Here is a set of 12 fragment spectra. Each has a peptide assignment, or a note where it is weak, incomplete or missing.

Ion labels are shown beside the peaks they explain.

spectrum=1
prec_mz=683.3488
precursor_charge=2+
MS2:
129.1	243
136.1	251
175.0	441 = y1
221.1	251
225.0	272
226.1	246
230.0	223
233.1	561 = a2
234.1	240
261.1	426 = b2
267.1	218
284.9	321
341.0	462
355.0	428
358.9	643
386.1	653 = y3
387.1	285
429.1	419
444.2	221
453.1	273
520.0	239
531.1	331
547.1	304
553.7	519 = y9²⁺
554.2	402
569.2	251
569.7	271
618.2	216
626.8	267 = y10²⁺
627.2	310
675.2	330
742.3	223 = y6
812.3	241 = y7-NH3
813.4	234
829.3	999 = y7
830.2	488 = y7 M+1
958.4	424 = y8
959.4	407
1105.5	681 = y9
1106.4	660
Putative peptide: LFFESNNKPNR
Certainty: firm
PTMs: none
Monoisotopic mass: 1364.6837 Da
Share of listed intensity explained: 40%
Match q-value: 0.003
Source protein: Nitroreductase (Tery_3562, Q10YM8)
Protein positions: 94-104
Organism: Trichodesmium erythraeum

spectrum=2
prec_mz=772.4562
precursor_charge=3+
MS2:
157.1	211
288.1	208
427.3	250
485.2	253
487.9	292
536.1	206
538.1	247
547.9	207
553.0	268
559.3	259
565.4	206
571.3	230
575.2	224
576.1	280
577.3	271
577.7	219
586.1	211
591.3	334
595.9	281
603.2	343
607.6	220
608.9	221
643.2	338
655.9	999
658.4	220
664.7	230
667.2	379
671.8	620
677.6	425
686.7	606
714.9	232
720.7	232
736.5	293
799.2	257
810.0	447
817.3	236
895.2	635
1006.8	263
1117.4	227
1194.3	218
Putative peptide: no peptide assigned

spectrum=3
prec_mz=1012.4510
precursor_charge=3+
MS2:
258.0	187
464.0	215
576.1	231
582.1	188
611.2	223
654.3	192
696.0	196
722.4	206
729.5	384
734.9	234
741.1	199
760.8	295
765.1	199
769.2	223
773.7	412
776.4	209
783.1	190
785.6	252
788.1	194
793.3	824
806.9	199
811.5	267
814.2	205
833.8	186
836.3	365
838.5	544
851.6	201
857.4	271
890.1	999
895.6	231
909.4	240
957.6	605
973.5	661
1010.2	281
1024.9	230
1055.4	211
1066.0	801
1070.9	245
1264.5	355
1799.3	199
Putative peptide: no confident match

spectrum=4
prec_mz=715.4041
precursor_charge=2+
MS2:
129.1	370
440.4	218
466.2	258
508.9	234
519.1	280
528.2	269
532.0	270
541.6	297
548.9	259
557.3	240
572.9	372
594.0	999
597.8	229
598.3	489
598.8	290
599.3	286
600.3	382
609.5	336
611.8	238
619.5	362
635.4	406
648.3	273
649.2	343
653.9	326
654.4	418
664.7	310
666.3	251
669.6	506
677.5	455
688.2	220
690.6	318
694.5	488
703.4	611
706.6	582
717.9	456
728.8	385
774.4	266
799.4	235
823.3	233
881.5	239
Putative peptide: no confident match

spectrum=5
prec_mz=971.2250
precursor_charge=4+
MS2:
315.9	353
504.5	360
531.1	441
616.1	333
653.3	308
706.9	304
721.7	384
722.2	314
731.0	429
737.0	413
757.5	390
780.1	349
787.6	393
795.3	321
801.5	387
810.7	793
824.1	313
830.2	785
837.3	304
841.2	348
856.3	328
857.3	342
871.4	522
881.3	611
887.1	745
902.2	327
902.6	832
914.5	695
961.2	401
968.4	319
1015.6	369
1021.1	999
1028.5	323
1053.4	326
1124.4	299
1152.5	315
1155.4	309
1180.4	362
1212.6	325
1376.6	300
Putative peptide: not identified

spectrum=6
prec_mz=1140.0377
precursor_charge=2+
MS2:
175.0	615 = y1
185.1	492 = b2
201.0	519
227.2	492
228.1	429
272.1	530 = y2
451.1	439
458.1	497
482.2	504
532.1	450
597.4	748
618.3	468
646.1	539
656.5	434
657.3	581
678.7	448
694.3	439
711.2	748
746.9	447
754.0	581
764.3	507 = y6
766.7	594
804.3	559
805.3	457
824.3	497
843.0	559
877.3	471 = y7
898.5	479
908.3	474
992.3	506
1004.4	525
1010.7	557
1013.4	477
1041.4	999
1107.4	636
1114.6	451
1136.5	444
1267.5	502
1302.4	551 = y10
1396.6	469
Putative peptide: AIFPNTDM[Oxidation]AYDFLSYEIPR
Certainty: good
PTMs: oxidation on M8
Monoisotopic mass: 2278.0616 Da
Share of listed intensity explained: 15%
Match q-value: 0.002
Source protein: Ribonuclease Z (rnz, Q118J2)
Protein positions: 290-308
Organism: Trichodesmium erythraeum

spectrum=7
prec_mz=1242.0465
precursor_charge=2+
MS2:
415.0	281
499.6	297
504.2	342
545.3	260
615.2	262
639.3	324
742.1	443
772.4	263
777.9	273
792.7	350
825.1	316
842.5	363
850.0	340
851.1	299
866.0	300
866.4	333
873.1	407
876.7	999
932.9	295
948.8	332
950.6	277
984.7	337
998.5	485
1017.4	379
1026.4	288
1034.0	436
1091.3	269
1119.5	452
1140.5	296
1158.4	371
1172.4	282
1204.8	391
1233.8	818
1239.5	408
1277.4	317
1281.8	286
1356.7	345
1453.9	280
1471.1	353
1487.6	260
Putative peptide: unassigned

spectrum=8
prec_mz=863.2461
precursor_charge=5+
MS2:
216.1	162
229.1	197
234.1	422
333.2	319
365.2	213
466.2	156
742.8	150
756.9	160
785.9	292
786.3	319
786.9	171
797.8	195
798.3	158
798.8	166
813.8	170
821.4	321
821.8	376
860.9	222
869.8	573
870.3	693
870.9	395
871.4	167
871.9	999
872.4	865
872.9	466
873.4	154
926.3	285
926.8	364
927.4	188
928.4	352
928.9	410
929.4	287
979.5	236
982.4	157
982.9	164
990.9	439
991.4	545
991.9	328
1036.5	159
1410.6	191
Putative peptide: not identified

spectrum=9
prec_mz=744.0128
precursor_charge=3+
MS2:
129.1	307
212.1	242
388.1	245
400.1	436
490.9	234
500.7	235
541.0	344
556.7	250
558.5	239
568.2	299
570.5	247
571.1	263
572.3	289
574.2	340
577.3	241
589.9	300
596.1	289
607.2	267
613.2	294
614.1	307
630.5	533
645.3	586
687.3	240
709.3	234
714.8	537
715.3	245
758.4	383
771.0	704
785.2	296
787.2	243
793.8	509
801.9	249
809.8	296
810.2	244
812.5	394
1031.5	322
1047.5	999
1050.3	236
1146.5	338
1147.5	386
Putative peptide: not identified

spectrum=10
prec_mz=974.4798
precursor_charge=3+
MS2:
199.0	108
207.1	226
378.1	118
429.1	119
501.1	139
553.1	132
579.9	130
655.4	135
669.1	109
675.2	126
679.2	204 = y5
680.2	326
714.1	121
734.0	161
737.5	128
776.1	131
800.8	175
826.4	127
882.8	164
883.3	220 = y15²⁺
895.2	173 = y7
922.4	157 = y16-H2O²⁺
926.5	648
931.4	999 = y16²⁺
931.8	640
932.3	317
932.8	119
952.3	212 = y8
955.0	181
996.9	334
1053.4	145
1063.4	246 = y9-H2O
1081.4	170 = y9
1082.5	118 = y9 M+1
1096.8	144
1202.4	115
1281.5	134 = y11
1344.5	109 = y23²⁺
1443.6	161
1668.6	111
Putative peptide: SFPTQSIWLPPEKESIEGTDLEFDR
Certainty: good
PTMs: none
Monoisotopic mass: 2920.4131 Da
Share of listed intensity explained: 33%
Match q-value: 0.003
Source protein: Peptidase M23B (Tery_1170, Q116P3)
Protein positions: 118-142
Organism: Trichodesmium erythraeum

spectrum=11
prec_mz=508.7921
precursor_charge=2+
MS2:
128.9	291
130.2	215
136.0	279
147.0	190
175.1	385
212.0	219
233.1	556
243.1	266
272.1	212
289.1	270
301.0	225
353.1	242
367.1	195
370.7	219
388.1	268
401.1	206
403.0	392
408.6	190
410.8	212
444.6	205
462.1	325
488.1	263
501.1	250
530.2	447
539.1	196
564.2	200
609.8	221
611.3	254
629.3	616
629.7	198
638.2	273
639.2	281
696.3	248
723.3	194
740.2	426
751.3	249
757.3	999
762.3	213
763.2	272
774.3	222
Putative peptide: unassigned

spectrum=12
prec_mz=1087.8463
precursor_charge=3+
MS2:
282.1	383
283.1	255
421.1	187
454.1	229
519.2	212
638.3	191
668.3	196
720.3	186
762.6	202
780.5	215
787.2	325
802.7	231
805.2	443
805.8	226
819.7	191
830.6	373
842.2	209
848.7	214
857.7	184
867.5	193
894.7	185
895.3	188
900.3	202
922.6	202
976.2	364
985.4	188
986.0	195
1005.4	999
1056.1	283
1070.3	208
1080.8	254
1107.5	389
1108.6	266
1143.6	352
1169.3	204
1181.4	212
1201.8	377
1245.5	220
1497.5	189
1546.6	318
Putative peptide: none found

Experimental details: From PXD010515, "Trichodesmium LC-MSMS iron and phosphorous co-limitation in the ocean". Organism: Trichodesmium erythraeum IMS101. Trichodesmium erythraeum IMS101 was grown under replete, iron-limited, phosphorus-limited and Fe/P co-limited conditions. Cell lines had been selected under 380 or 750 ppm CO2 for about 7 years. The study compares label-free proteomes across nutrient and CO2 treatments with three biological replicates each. Experimental condition: strain: IMS101. The protease used was trypsin. What were the spectra measured on? Orbitrap Fusion. Low-resolution MS/MS; allow 0.5 m/z on fragment masses.